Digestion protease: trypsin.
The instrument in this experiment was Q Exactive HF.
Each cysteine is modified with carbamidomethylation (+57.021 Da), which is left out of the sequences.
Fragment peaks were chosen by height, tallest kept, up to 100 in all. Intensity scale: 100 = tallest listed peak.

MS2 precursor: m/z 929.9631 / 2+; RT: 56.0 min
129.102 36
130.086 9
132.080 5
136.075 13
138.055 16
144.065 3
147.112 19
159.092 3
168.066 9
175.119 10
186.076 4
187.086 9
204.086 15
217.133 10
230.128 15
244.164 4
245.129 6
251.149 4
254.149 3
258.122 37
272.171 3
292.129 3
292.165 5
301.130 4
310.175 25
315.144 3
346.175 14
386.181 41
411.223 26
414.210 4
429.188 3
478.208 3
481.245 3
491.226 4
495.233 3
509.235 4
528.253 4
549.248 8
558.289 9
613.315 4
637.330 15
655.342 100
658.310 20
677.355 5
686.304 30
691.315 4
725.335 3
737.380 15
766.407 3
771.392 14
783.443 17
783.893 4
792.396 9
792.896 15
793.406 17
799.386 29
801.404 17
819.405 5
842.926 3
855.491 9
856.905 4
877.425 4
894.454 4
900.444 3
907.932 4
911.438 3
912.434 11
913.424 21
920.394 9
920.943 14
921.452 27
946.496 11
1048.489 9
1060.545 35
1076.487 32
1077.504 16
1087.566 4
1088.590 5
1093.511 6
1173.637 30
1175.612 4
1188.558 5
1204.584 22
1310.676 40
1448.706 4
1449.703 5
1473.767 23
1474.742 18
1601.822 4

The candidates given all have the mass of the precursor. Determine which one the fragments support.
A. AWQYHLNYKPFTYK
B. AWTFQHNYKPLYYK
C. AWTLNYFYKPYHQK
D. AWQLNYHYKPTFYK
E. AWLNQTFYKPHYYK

It's A: AWQYHLNYKPFTYK. How many b and y ions match? 25 for A, 10 for B, 8 for C, 18 for D and 8 for E.

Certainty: 90%
Peak annotations: 147.112: y1, 310.175: y2, 411.223: y3, 558.289: y4, 655.342: y5, 783.443: y6, 946.496: y7, 1060.545: y8, 1173.637: y9, 1310.676: y10, 1473.767: y11, 737.380: y11(2+), 1601.822: y12, 801.404: y12(2+), 894.454: y13(2+), 258.122: b2, 386.181: b3, 549.248: b4, 686.304: b5, 799.386: b6, 913.424: b7, 1076.487: b8, 1204.584: b9, 1448.706: b11, 856.905: b13(2+), 129.102: y1-H2O, 130.086: y1-NH3, 292.165: y2-H2O, 637.330: y5-H2O, 766.407: y6-NH3, 792.396: y12-H2O(2+), 792.896: y12-NH3(2+), 230.128: a2, 658.310: a5, 771.392: a6, 1048.489: a8, 921.452: parent-NH3(2+), 217.133: int. PF-CO, 245.129: int. PF, 251.149: int. HL, 292.129: int. QY, 301.130: int. YH, 315.144: int. WQ, 346.175: int. PFT, 414.210: int. YHL, 429.188: int. QYH, 478.208: int. WQY, 509.235: int. PFTY, 528.253: int. YHLN, 136.075: imm(Y), 159.092: imm(W), 1449.703: b11 13C